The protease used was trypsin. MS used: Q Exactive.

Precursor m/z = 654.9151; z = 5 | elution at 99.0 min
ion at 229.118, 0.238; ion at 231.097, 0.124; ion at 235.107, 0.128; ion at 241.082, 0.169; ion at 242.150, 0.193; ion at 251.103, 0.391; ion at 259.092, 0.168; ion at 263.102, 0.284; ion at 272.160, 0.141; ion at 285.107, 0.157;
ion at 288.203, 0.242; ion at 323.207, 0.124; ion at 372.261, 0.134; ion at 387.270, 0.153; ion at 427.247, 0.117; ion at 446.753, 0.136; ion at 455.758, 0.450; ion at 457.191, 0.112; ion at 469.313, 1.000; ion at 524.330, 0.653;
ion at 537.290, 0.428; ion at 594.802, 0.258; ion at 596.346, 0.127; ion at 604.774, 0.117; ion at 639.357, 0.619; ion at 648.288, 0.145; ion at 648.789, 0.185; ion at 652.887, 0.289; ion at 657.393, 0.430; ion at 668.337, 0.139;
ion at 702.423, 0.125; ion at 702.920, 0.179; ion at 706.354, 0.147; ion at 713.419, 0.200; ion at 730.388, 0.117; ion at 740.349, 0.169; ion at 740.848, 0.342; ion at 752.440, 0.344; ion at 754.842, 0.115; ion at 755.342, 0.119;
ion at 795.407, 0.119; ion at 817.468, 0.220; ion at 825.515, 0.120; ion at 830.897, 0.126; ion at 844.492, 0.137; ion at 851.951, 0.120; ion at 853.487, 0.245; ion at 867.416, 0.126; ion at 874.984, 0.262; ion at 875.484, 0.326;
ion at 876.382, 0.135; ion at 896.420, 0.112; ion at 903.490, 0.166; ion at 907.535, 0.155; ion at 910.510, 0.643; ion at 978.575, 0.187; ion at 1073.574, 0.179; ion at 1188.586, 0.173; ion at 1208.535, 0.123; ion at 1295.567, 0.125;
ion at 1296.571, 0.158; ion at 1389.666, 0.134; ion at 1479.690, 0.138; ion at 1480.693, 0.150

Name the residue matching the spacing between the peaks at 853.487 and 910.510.
Peak-to-peak difference 57.023; matches glycine (G), residue mass 57.021.

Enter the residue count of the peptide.
Its length is 27 residues.

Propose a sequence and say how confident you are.
1. AISPDKEYFHYQPTEEFDYGTIDHVIR (99%)

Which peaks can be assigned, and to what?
{"y4": 524.330, "y8": 910.510, "y5": 639.357, "y8(2+)": 455.758, "y9(2+)": 537.290, "y6": 752.440, "y10(2+)": 594.802, "y7": 853.487, "y2": 288.203, "y9": 1073.574, "b12(2+)": 740.349, "y3": 387.270, "b12 iso1": 1480.693, "b3": 272.160, "y11(2+)": 668.337, "b12": 1479.690, "y8-H2O(2+)": 446.753, "y7(2+)": 427.247, "int(PTEE)": 457.191}

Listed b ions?
b3 and b12.

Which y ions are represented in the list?
y2, y3, y4, y5, y6, y7, y8, y9, y10 and y11.

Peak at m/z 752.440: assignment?
m/z 752.440, ion y6, the last 6 residues (IDHVIR), charge 1+.

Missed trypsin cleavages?
1, after K6.